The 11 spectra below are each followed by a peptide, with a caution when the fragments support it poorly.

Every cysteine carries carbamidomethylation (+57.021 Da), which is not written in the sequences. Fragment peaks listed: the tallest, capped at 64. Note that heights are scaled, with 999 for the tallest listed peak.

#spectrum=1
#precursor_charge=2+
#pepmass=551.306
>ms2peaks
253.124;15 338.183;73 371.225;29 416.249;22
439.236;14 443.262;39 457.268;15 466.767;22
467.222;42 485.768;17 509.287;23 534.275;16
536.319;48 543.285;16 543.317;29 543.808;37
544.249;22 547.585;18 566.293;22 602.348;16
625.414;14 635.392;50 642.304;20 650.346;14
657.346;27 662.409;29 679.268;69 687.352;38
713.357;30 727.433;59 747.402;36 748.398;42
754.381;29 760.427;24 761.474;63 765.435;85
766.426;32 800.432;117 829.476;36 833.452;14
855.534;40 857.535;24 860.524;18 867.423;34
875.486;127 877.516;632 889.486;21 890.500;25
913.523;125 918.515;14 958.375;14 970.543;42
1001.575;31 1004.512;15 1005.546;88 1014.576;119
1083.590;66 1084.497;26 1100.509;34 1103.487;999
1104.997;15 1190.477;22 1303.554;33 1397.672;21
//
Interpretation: SHIEVFK(+86.04)R (prob. 90%)
Modified residues: hydroxyisobutyrylation on K7 | Formula: C50H80N14O14 | Share of listed intensity explained: 27% | Cleavages seen: 6 of 7 | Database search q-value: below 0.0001
Assignments: {"b(3)": 338.18, "b(4)": 467.22, "y(3)": 536.32, "b(5)": 566.29, "y(4)": 635.39, "b(6)": 713.36, "y(5)-NH3": 747.40, "y(6)": 877.52, "y(7)": 1014.58}

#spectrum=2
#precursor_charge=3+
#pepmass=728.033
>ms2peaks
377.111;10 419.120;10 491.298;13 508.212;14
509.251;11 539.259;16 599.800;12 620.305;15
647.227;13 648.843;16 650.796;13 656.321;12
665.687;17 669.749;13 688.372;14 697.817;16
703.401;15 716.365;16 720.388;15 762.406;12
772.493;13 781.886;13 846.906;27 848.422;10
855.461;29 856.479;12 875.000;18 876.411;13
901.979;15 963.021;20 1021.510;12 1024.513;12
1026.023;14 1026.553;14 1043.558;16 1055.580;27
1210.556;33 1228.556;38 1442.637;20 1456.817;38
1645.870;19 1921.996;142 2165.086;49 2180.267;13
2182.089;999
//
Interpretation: MESSINHISQTVDIHK(+86.04)EK (prob. 30%) or MESSINHISQTVDIHKEK(+86.04) (prob. 10%)
The fragments leave the site open.
Assignments (top candidate): {"b(15)++": 846.91, "y(6)": 855.46, "y(17)++": 1026.02, "y(8)": 1055.58, "b(11)-H2O": 1210.56, "b(11)": 1228.56, "b(13)": 1442.64, "y(16)": 1922.00, "precursor": 2182.09}

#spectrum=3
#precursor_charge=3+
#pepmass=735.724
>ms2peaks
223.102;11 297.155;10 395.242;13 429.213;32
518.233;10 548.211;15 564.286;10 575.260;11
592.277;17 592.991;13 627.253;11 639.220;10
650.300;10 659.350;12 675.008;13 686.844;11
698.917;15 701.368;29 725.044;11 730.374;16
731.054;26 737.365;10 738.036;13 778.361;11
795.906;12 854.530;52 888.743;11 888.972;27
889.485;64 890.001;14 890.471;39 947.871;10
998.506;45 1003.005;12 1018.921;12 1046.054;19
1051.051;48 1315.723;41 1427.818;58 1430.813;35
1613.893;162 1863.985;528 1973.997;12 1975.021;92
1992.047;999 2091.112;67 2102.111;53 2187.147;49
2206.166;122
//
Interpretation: NVQSYWIW(+31.99)LEPMKPIIR (prob. 35%)
Assignments: {"b(4)": 429.21, "b(5)": 592.28, "b(6)": 778.36, "y(7)": 854.53, "y(13)++": 888.97, "y(16)++": 1046.05, "y(11)": 1427.82, "y(12)": 1613.89, "y(14)": 1863.99, "y(15)-H2O": 1974.00, "y(15)-NH3": 1975.02, "y(15)": 1992.05, "y(16)": 2091.11}

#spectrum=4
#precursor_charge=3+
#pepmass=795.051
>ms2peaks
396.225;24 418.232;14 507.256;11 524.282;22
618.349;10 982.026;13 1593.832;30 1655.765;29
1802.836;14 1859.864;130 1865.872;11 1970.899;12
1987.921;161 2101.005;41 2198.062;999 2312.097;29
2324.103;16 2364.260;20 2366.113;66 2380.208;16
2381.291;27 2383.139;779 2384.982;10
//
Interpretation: ANPIQGFSAKWDYDK(+86.04)NEWK (prob. 20%) or ANPIQGFSAK(+86.04)WDYDKNEWK (prob. 15%)
The fragments leave the site open.
Assignments (top candidate): {"b(4)": 396.23, "b(5)-NH3": 507.26, "b(5)": 524.28, "y(12)": 1655.77, "y(13)": 1802.84, "y(14)": 1859.86, "y(15)-NH3": 1970.90, "y(15)": 1987.92, "y(16)": 2101.01, "y(17)": 2198.06, "y(18)": 2312.10, "precursor": 2383.14}

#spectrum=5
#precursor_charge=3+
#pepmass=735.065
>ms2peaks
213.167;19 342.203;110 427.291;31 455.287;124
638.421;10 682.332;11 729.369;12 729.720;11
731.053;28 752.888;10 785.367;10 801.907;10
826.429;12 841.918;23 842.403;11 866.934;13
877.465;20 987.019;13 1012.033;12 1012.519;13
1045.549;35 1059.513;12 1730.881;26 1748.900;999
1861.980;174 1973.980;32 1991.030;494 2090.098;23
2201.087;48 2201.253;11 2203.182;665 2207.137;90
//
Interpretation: IVEIPFNSTNK(+72.02)YQLSIHK (prob. 35%)
Assignments: {"b(3)": 342.20, "a(4)": 427.29, "b(4)": 455.29, "y(12)++": 752.89, "y(13)++": 826.43, "y(16)-H2O++": 987.02, "y(17)++": 1045.55, "y(14)-H2O": 1730.88, "y(14)": 1748.90, "y(15)": 1861.98, "y(16)": 1991.03, "y(17)": 2090.10, "precursor": 2203.18}

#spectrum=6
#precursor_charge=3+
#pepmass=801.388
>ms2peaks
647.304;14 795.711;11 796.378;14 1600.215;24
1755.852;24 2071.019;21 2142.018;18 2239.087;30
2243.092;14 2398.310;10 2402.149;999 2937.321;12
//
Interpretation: YPADSLPTSK(+86.04)EDLQLWCHR (prob. 35%)
Assignments: {"b(6)": 647.30, "precursor-NH3+++": 795.71, "y(13)": 1755.85, "y(17)": 2142.02, "y(18)": 2239.09, "precursor": 2402.15}

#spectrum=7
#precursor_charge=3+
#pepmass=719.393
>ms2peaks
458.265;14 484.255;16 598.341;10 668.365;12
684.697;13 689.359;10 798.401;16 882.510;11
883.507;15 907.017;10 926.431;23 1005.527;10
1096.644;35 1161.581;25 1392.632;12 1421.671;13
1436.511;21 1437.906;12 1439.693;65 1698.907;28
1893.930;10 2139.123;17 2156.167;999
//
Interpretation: KSELPQDVYTIK(+86.04)ALEAHK (prob. 40%)
Assignments: {"b(4)": 458.27, "y(4)": 484.26, "y(6)": 668.37, "b(7)": 798.40, "y(7)": 882.51, "b(17)++": 1005.53, "y(9)": 1096.64, "b(10)": 1161.58, "y(14)": 1698.91, "precursor": 2156.17}

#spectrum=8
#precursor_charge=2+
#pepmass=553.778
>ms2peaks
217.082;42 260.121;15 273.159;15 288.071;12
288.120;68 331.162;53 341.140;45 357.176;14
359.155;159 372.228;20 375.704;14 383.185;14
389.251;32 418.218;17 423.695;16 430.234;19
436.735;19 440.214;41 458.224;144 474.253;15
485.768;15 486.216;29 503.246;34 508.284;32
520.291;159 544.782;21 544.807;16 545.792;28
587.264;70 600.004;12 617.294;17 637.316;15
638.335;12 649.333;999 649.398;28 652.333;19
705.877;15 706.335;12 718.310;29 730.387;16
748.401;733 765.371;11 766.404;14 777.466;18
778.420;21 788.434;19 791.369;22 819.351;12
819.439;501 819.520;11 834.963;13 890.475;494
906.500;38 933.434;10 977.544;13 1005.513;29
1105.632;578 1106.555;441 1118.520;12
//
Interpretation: TDAAVEMK(+86.04)R (prob. 90%)
Modified residues: hydroxyisobutyrylation on K8 | Formula: C45H79N13O17S | Share of listed intensity explained: 76% | Cleavages seen: 6 of 8 | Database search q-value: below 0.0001
Assignments: {"b(2)": 217.08, "a(3)": 260.12, "b(3)": 288.12, "a(4)": 331.16, "DAAV internal": 357.18, "b(4)": 359.16, "y(2)-NH3": 372.23, "y(2)": 389.25, "y(7)-H2O++": 436.74, "b(5)-H2O": 440.21, "b(5)": 458.22, "y(3)": 520.29, "b(6)": 587.26, "y(4)": 649.33, "b(7)": 718.31, "y(5)-H2O": 730.39, "y(5)": 748.40, "y(6)": 819.44, "y(7)": 890.48, "precursor": 1106.56}

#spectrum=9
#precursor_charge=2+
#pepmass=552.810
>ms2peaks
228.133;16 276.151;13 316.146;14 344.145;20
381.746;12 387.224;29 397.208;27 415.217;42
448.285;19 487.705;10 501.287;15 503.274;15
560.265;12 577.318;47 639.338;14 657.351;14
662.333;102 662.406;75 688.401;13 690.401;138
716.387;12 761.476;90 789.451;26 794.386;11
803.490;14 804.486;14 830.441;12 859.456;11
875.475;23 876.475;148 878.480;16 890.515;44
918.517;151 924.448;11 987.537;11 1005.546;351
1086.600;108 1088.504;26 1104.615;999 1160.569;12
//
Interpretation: VSDIIK(+86.04)SEK (prob. 80%) or VSDIIKSEK(+86.04) (prob. 5%)
The fragments leave the site open.
Assignments (top candidate): {"y(2)": 276.15, "a(4)": 387.22, "b(4)-H2O": 397.21, "b(4)": 415.22, "y(8)++": 503.27, "y(4)": 577.32, "y(5)": 690.40, "y(6)": 803.49, "y(6) 13C": 804.49, "y(7)": 918.52, "y(8)-H2O": 987.54, "y(8)": 1005.55, "precursor": 1104.62}

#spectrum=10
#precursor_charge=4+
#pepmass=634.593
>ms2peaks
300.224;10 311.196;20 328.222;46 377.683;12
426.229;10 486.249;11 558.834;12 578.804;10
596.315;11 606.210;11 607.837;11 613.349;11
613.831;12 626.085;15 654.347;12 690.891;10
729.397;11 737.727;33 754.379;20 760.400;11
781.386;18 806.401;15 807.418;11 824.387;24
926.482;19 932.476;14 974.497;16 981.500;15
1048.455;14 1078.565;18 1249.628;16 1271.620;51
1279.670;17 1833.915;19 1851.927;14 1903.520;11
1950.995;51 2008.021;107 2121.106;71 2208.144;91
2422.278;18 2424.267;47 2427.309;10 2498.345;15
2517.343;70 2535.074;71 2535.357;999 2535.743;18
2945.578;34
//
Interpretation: LK(+86.04)SLGVSTTFHSLPNLNHELNK (prob. 40%)
Assignments: {"a(2)": 300.22, "b(2)-NH3": 311.20, "b(2)": 328.22, "y(4)-NH3": 486.25, "b(13)++": 729.40, "y(6)": 754.38, "y(16)++": 926.48, "y(8)": 981.50, "y(9)": 1078.57, "y(16)-H2O": 1833.92, "y(16)": 1851.93, "y(17)": 1951.00, "y(18)": 2008.02, "y(19)": 2121.11, "y(20)": 2208.14, "y(21)": 2422.28, "precursor": 2535.36}

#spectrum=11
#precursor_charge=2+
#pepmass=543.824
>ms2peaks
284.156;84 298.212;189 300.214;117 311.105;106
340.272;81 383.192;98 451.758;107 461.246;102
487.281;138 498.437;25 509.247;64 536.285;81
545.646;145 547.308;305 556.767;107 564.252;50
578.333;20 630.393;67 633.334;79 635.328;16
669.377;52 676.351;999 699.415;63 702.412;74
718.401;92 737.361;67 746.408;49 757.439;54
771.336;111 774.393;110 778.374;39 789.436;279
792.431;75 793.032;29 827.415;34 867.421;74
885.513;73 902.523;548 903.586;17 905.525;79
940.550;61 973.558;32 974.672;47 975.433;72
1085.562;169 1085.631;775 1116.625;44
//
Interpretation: IALLEEAKK(+72.02) (prob. 45%) or IALLEEAK(+72.02)K (prob. 40%)
The fragments leave the site open.
Assignments (top candidate): {"b(3)": 298.21, "y(7)++": 451.76, "y(8)++": 487.28, "y(4)": 547.31, "b(6)": 669.38, "y(5)": 676.35, "y(6)": 789.44, "y(7)": 902.52, "y(8)": 973.56}

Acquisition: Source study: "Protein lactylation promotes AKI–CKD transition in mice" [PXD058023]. The sample material stems from Mus musculus. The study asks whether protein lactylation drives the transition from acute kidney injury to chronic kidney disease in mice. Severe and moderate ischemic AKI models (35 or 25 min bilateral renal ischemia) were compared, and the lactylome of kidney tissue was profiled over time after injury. Protein cleavage by trypsin. Acquisition instrument: timsTOF Pro. The software merged each recognised isotope cluster into one peak at charge 1.